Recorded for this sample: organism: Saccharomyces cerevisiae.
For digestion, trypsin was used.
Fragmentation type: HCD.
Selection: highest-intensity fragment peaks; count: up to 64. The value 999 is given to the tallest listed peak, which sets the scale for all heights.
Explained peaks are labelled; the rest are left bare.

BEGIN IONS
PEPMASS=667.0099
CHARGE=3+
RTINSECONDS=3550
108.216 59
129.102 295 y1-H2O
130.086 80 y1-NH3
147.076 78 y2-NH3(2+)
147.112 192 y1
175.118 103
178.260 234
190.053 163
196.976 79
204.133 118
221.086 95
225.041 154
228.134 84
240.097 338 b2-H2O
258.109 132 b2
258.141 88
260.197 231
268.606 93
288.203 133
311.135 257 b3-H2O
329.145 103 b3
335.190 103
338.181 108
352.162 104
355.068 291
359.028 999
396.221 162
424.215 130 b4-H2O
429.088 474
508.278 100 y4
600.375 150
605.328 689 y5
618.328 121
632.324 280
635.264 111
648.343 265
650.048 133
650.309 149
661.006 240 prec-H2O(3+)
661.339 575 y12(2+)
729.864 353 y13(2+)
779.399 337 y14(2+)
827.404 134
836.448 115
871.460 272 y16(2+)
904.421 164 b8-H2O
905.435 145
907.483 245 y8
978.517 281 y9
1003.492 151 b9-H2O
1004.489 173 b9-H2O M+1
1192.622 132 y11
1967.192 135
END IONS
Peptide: EQAIVHEDVASSKPPTYK [very high]
Modified residues: none; Elemental formula: C88H139N23O30; Theoretical neutral mass: 1998.0058 Da; Precursor mass error: +1.0 ppm; Intensity explained: 49%; Order not shown by the fragments: E1-Q2, D8-V9, S11-K13, P15-Y17